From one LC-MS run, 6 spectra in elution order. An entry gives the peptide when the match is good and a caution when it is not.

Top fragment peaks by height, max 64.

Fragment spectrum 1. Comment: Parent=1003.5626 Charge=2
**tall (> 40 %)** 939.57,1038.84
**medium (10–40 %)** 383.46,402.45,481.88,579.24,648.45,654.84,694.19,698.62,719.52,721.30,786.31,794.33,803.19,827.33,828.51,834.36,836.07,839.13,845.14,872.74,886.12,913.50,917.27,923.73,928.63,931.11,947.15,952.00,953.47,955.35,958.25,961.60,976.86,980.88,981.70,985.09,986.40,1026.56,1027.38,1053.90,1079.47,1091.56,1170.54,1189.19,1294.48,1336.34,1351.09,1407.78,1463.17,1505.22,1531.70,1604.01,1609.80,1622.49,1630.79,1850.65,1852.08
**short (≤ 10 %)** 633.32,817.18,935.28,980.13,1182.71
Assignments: none made
Best candidate: unassigned

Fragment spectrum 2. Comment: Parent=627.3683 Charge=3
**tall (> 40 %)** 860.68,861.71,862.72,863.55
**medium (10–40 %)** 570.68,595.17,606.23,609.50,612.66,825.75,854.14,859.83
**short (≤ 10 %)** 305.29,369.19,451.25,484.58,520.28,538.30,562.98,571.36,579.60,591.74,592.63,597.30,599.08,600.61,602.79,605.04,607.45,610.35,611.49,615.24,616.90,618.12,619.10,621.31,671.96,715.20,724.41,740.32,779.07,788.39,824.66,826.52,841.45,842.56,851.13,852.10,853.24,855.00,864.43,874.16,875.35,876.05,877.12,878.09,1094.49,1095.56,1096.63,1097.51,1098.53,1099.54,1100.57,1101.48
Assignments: 451.25 [y(1)], 520.28 [b(5)^2 or y(2)-18], 538.30 [y(2)], 570.68 [b(6)^2], 621.31 [precursor-18^3], 671.96 [b(8)^2], 740.32 [y(4)], 841.45 [y(5)], 842.56 [y(5)+i]
Best candidate: (tmtpro)-K(tmtpro)GSSATDSSK(tmtpro)
Probability correct: 0.65
Could also be: something else (0.35)

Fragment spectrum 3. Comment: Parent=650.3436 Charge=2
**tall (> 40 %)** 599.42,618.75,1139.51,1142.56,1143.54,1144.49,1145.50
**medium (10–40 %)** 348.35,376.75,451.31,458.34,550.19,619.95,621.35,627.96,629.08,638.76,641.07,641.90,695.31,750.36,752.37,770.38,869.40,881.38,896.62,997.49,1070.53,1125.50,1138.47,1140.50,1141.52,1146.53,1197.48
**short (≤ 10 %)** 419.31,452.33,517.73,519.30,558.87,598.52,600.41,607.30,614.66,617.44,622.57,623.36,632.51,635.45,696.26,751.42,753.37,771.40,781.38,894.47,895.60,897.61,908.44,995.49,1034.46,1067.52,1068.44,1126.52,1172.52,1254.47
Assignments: 419.31 [b(1)], 550.19 [b(2)], 607.30 [b(3)], 750.36 [y(6)], 751.42 [y(6)+i], 752.37 [b(4)-18], 770.38 [b(4)], 771.40 [b(4)+i], 869.40 [b(5)], 881.38 [y(7)], 997.49 [b(6)], 1125.50 [b(7)], 1126.52 [b(7)+i]
Best candidate: (tmtpro)-NMGYVQQR
Probability correct: 0.90
Modifications: a TMTpro tag on the N-terminus
Intensity explained: 14%
From protein: Mitotic checkpoint protein BUB3 (BUB3, O43684)
Residues the ladder does not order: none

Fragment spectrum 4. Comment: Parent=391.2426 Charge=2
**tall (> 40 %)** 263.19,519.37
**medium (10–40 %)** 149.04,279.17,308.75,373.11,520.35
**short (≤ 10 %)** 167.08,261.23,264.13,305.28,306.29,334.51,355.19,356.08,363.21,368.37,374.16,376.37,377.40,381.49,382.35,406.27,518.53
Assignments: none made
Best candidate: not identified

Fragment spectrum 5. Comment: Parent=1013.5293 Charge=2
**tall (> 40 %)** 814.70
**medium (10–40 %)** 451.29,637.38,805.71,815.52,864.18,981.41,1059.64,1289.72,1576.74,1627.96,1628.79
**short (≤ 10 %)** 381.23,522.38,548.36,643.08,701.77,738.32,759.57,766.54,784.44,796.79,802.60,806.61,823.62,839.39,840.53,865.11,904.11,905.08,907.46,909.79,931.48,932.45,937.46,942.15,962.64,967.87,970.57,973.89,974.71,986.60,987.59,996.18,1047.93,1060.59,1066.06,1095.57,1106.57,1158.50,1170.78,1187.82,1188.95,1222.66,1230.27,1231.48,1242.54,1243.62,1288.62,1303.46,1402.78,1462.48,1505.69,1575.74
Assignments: none made
Best candidate: not identified

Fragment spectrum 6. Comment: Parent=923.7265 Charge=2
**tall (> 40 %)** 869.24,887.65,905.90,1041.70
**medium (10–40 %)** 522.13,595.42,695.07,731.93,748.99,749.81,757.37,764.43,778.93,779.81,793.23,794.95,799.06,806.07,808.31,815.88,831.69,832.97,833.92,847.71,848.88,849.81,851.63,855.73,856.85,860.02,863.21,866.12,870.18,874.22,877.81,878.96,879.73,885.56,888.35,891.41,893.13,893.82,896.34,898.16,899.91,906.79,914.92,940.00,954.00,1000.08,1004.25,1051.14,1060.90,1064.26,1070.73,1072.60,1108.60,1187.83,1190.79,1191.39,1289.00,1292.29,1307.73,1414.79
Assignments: none made
Best candidate: unknown

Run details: The sample was sourced from Homo sapiens. Recorded for this sample: material: retina (macular punch inferior to fovea); mixed in multiplex: post-mortem interval 12 h and 18 h, 7 donors; fraction: high pH fraction 23% acetonitrile. The enzyme used for digestion was trypsin. MS/MS on Orbitrap Eclipse, fragmentation by CID. Fragments were measured at unit resolution, so match them within 0.5 m/z.